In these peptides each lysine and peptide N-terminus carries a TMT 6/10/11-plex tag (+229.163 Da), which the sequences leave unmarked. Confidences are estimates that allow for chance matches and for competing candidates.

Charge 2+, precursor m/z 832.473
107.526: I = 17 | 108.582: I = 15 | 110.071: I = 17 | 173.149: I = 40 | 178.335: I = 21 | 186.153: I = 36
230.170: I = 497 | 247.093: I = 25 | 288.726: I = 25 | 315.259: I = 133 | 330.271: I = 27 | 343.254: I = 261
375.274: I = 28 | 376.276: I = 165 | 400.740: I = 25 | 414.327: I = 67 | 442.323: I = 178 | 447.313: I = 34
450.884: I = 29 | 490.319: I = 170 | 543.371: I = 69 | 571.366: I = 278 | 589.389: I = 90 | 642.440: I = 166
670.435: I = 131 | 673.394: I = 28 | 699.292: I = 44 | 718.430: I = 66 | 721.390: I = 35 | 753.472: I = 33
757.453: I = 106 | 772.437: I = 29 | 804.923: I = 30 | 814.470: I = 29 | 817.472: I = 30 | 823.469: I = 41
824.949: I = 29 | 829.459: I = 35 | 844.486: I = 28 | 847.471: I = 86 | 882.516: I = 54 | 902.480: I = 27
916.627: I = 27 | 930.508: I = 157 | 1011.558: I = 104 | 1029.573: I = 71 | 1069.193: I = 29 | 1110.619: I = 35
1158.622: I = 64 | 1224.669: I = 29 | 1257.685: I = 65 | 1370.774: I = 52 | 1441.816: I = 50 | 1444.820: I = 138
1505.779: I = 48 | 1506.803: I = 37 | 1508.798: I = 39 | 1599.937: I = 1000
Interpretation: LVEVM[Oxidation]EEVNK (secure)
Modifications: oxidation on M5; Molecular formula: C67[13C]8H128N14[15N]2O23S; Calculated monoisotopic mass: 1662.9268 Da; Intensity explained: 59%; Bond coverage: 9 of 9; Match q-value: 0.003; Protein: Shootin-1 (SHTN1, A0A8C0TV22); Species: Canis lupus; Observed mass: 1662.931 Da
Interpreted peaks: 230.170: intact tag | 571.366: b3 | 343.254: b1 | 442.323: b2 | 490.319: y2 | 642.440: a4 | 376.276: y1 | 930.508: y6-CH4SO | 315.259: a1 | 670.435: b4 | 1011.558: b7-CH4SO | 589.389: y3 | 847.471: y5 | 1029.573: y7-CH4SO | 543.371: a3 | 414.327: a2 | 718.430: y4 | 1257.685: y9-CH4SO | 1158.622: y8-CH4SO | 882.516: b6-CH4SO | 823.469: precursor-H2O++ | 1110.619: b8-CH4SO | 829.459: y5-H2O | 753.472: b5-CH4SO | 817.472: b5 | 1224.669: b9-CH4SO

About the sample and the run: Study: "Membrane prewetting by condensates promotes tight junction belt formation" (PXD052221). This one is from Canis lupus familiaris. Recorded for this sample: strain: MDCK-II. Proteolysis was carried out with trypsin. These spectra were measured on Orbitrap Fusion Lumos.